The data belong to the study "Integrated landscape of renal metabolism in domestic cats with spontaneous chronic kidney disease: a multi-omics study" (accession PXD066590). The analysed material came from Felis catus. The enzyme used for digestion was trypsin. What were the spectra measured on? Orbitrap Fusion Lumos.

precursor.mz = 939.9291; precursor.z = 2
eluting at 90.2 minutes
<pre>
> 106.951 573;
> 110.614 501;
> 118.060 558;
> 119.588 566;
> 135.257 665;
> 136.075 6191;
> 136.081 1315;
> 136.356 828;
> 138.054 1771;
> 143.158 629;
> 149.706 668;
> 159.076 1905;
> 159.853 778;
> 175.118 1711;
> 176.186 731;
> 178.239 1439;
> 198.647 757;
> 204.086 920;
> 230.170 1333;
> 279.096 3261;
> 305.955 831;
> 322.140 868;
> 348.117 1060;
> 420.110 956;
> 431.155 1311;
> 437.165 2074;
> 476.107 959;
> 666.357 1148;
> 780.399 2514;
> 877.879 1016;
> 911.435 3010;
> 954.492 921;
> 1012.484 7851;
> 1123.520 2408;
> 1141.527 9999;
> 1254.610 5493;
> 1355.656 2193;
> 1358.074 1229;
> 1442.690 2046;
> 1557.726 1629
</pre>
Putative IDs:
* SAYDSTIETMNYSQIR | high
Precursor mass error: -1.5 ppm
Bonds covered: 11 of 15
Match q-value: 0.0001
Taxon: Felis catus
Precursor neutral mass: 1877.844 Da
Peaks accounted for: {"175.118": "y1", "666.357": "y5", "780.399": "y6", "911.435": "y7", "1012.484": "y8", "1141.527": "y9", "1254.610": "y10", "1355.656": "y11", "1442.690": "y12", "1557.726": "y13", "159.076": "b2", "322.140": "b3", "437.165": "b4", "1123.520": "y9-H2O", "279.096": "YD internal", "136.075": "immonium Y"}